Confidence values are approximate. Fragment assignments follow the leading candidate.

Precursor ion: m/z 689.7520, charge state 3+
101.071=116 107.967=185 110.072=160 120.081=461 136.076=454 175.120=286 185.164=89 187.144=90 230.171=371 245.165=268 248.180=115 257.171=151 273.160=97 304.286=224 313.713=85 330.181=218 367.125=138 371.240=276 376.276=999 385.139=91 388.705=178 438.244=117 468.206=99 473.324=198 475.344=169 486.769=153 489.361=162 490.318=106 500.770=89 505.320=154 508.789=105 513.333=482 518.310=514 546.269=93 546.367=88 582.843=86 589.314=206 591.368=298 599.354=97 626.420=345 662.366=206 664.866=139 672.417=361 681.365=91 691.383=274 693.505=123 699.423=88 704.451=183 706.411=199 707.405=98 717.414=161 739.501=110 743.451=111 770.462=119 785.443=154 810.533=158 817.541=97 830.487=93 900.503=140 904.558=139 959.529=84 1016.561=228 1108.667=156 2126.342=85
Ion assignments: 101.071 = imm. Q; 110.072 = imm. H; 230.171 = cleaved tag; 257.171 = y2 2+; 313.713 = y3 2+; 376.276 = y1; 513.333 = y2; 626.420 = y3; 717.414 = b4; 739.501 = y4; 810.533 = y5; 830.487 = b5; 959.529 = b6; 1016.561 = b7
Potential peptides:
* [TMT6plex]-W[Dioxidation]VGILEGLQAILHK[TMT6plex], 0.85
Modified residues: a TMT 6/10/11-plex tag on the N-terminus, dioxidation on W1 and a TMT 6/10/11-plex tag on K14
Elemental formula: C91[13C]8H161N21[15N]2O24
Precursor error: +2.3 ppm
Bonds covered: 9 of 13
Organism: Rattus norvegicus
Order taken from the database: W1-I4, L8-Q9

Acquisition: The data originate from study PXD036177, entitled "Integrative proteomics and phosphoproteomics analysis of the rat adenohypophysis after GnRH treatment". Sample: Rattus norvegicus. Protease used: trypsin. Spectra were recorded on Q Exactive HF using HCD fragmentation.